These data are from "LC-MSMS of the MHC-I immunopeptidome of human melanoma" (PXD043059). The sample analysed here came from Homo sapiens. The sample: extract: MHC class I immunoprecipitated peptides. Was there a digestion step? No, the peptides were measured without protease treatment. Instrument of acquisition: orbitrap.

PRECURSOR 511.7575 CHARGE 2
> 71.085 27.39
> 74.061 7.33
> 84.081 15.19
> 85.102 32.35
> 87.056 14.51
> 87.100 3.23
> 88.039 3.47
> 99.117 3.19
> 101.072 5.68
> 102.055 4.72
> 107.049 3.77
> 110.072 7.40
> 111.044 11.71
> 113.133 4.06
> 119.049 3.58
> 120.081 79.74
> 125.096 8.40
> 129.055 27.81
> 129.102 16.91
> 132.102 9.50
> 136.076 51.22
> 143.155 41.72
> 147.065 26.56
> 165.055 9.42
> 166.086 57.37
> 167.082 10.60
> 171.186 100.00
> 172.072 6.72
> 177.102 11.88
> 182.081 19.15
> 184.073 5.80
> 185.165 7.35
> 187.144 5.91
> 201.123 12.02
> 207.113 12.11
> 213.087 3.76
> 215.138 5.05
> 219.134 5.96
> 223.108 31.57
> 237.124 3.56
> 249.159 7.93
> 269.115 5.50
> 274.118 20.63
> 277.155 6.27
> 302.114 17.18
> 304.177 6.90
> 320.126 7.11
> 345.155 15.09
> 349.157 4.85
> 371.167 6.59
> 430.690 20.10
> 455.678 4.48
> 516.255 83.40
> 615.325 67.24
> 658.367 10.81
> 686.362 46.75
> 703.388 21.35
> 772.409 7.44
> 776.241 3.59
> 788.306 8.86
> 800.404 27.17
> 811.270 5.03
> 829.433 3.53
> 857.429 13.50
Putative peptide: RFPDVANGF
Certainty: 0.99
Runners-up: none found
PTMs: none | Chemical formula: C47H67N13O13 | Precursor error: +2.3 ppm | Bond coverage: 6 of 8 | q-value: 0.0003 | Neutral mass: 1021.500 Da
Fragment ions:
> 71.085 27.39 ?
> 74.061 7.33 ?
> 84.081 15.19 ?
> 85.102 32.35 ?
> 87.056 14.51 imm N
> 87.100 3.23 ?
> 88.039 3.47 imm D
> 99.117 3.19 ?
> 101.072 5.68 ?
> 102.055 4.72 ?
> 107.049 3.77 ?
> 110.072 7.40 ?
> 111.044 11.71 ?
> 113.133 4.06 ?
> 119.049 3.58 ?
> 120.081 79.74 imm F
> 125.096 8.40 ?
> 129.055 27.81 ?
> 129.102 16.91 ?
> 132.102 9.50 ?
> 136.076 51.22 ?
> 143.155 41.72 ?
> 147.065 26.56 ?
> 165.055 9.42 ?
> 166.086 57.37 y1
> 167.082 10.60 ?
> 171.186 100.00 ?
> 172.072 6.72 ?
> 177.102 11.88 ?
> 182.081 19.15 ?
> 184.073 5.80 ?
> 185.165 7.35 ?
> 187.144 5.91 ?
> 201.123 12.02 ?
> 207.113 12.11 ?
> 213.087 3.76 ?
> 215.138 5.05 ?
> 219.134 5.96 ?
> 223.108 31.57 y2
> 237.124 3.56 ?
> 249.159 7.93 ?
> 269.115 5.50 ?
> 274.118 20.63 ?
> 277.155 6.27 ?
> 302.114 17.18 ?
> 304.177 6.90 b2
> 320.126 7.11 y3-NH3
> 345.155 15.09 ?
> 349.157 4.85 ?
> 371.167 6.59 ?
> 430.690 20.10 ?
> 455.678 4.48 ?
> 516.255 83.40 b4
> 615.325 67.24 b5
> 658.367 10.81 a6
> 686.362 46.75 b6
> 703.388 21.35 ?
> 772.409 7.44 a7
> 776.241 3.59 ?
> 788.306 8.86 ?
> 800.404 27.17 b7
> 811.270 5.03 ?
> 829.433 3.53 a8
> 857.429 13.50 b8